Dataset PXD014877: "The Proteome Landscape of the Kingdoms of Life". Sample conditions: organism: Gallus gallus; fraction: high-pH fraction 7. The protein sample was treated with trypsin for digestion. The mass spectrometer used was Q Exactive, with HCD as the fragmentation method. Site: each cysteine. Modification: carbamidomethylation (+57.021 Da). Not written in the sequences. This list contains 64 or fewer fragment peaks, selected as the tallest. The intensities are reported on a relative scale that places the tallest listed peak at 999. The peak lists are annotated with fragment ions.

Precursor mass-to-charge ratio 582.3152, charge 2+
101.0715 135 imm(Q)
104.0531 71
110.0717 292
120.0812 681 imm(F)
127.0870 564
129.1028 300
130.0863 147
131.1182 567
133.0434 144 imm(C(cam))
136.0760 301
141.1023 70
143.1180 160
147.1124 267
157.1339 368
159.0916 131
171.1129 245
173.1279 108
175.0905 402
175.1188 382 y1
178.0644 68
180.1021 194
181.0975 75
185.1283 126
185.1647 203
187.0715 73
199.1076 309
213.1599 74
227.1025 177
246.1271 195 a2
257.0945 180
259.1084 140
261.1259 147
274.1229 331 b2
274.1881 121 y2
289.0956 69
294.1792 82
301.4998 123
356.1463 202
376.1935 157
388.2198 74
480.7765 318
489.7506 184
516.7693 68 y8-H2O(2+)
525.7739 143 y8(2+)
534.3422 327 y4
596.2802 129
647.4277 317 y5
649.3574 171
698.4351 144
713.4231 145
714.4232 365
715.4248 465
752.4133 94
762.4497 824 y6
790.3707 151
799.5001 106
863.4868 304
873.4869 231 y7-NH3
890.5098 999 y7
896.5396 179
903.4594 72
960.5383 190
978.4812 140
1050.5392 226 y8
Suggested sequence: LCQDIFLVR
Probability: 0.99
Other contenders: nothing close
Chemical formula: C52H86N14O14S | Precursor error: -0.9 ppm | Measured neutral mass: 1162.616 Da | Residues whose order the peaks leave open: F6-L7